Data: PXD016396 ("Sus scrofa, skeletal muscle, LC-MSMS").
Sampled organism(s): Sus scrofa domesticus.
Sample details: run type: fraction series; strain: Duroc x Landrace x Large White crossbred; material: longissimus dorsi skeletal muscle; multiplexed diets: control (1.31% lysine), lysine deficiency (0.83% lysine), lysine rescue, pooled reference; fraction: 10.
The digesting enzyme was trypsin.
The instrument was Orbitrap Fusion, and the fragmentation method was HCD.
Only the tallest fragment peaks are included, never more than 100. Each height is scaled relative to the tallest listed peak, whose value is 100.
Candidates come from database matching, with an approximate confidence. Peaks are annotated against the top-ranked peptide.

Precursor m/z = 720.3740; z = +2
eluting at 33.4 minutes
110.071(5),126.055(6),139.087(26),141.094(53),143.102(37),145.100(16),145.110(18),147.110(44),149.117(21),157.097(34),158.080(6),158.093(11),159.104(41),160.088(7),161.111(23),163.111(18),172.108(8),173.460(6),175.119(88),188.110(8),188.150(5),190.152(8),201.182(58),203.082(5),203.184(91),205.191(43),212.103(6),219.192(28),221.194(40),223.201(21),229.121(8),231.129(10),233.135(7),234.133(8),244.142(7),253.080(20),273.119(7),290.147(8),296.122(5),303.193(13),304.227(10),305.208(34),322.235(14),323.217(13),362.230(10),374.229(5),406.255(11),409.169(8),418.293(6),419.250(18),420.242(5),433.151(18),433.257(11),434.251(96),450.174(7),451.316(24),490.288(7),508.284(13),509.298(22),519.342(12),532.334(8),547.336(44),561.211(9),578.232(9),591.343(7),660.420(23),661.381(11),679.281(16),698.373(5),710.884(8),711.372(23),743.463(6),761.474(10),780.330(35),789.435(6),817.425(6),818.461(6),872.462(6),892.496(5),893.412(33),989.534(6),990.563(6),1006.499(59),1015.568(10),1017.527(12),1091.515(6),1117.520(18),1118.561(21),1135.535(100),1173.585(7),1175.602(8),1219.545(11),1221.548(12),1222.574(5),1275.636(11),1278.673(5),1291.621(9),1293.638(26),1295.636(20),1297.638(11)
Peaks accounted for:
- y1-NH3, 158.093
- y1, 175.119
- y2-NH3, 273.119
- y2, 290.147
- a1, 406.255
- y3-NH3, 433.151
- b1, 434.251
- y3, 450.174
- a2, 519.342
- b2, 547.336
- y4-NH3, 561.211
- y4, 578.232
- b3, 660.420
- y5, 679.281
- precursor-H2O++, 711.372
- b4-H2O, 743.463
- b4, 761.474
- y6, 780.330
- y7, 893.412
- b6, 990.563
- y8, 1006.499
Match: [iTRAQ8plex]-ELLTTQC[Carbamidomethyl]DR
Conf.: 0.99
Precursor error: -4.1 ppm
Share of listed intensity explained: 29%
Bonds covered: 8 of 8
Cleavage: one end was not made by the enzyme
Residues the ladder does not order: none